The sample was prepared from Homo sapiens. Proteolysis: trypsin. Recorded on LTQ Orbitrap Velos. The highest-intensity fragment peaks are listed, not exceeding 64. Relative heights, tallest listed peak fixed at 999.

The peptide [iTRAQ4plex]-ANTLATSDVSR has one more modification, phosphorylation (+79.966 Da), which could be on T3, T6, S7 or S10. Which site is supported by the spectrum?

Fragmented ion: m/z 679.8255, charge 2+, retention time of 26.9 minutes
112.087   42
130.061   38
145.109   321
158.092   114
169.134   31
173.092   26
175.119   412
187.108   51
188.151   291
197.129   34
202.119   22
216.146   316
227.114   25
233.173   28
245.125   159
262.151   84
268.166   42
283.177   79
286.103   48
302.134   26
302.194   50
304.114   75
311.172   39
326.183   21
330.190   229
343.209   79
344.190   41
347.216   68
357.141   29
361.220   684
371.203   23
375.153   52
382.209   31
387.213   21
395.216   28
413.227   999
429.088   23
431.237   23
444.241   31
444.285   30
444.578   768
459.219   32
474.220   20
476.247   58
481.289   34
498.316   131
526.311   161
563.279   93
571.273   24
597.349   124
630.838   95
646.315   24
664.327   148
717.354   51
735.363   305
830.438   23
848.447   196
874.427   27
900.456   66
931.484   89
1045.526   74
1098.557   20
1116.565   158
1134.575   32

T3 bears the modification, and the peptide is [iTRAQ4plex]-ANT[Phospho]LATSDVSR. Take y6 at 664.327, y7 at 735.363 and y8 at 848.447: this evidence fits T3 and not T6. Evidence: y6 at 664.327, y7 at 735.363 and y8 at 848.447. Fits T3. Does not fit S7. The fragment evidence, y3 at 361.220, y7 at 735.363 and y8 at 848.447, agrees with T3 but not with S10.

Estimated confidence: high, 99%
Labelled peaks: 112.09 imm(R-NH3); 145.11 tag ion; 158.09 y1-NH3; 173.09 int. AT; 175.12 y1; 187.11 int. VS; 188.15 a1; 216.15 b1; 245.13 y2-NH3; 262.15 y2; 286.10 int. TSD-H2O; 302.13 int. SDV; 302.19 a2; 304.11 int. TSD; 330.19 b2; 343.21 y3-H2O; 344.19 y3-NH3; 361.22 y3; 375.15 int. ATSD; 413.23 b3-H3PO4; 459.22 y4-NH3; 476.25 y4; 526.31 b4-H3PO4; 563.28 y5; 597.35 b5-H3PO4; 630.84 p-H3PO4^2; 646.32 y6-H2O; 664.33 y6; 717.35 y7-H2O; 735.36 y7; 830.44 y8-H2O; 848.45 y8; 900.46 b8-H3PO4; 931.48 y9-H3PO4; 1045.53 y10-H3PO4